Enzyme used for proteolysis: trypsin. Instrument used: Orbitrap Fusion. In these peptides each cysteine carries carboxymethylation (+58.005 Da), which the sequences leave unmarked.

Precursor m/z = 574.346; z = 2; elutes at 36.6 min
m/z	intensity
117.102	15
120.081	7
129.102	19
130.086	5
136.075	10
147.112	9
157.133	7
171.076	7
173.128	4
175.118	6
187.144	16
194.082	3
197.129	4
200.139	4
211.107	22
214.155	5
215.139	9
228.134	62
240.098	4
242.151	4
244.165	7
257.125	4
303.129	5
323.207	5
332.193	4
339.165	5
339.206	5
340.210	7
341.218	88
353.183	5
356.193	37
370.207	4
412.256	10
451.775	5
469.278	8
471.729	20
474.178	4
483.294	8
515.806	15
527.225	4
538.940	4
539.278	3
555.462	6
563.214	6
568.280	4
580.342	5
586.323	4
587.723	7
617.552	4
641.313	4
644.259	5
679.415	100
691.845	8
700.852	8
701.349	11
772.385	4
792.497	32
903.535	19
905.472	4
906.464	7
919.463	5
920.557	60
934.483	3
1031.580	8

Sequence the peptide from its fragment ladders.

The 2+ precursor at m/z 574.346 corresponds to a neutral mass of 1146.677 Da.

y series, read from the C-terminus, beginning at water plus a proton (19.018):
y1 147.112: +128.094 = K
y2 244.165: +97.053 = P
y3 341.218: +97.053 = P
y4 412.256: +71.038 = A
y5 483.294: +71.038 = A
y7 679.415: +196.121 = a gap that fits P + V (order open)
y8 792.497: +113.082 = L/I
y9 920.557: +128.060 = Q
What remains between the final y ion and the whole peptide (MH+)? 227.13 = a gap that fits A + R, or L/I + N, or Q + V (order open)

From the N-terminus, the b series, with one proton (1.007) as its origin:
b2 228.134: +227.127 = a gap that fits A + R, or L/I + N, or Q + V (order open)
b3 356.193: +128.059 = Q
b4 469.278: +113.085 = L/I

That gives [gap 227.127]QL[gap 196.121]AAPPK; these steps do not settle the rest. Any L could be I.

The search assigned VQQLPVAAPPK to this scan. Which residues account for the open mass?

The gap of 227.127 is VQ, calculated 227.127.
The gap of 196.121 is PV, calculated 196.121.
Whole peptide: calculated 1146.676 Da, measured 1146.677.

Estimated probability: 99%
Explained peaks: 147.112 y1+; 244.165 y2+; 341.218 y3+; 412.256 y4+; 483.294 y5+; 242.151 y5++; 679.415 y7+; 340.210 y7++; 792.497 y8+; 920.557 y9+; 228.134 b2+; 356.193 b3+; 469.278 b4+; 129.102 y1-H2O+; 130.086 y1-NH3+; 323.207 y3-H2O+; 903.535 y9-NH3+; 1031.580 y10-NH3+; 211.107 b2-NH3+; 339.165 b3-NH3+; 200.139 a2+; 197.129 internal-PV; 257.125 internal-QQ; 339.206 internal-QLP; 370.207 internal-QQL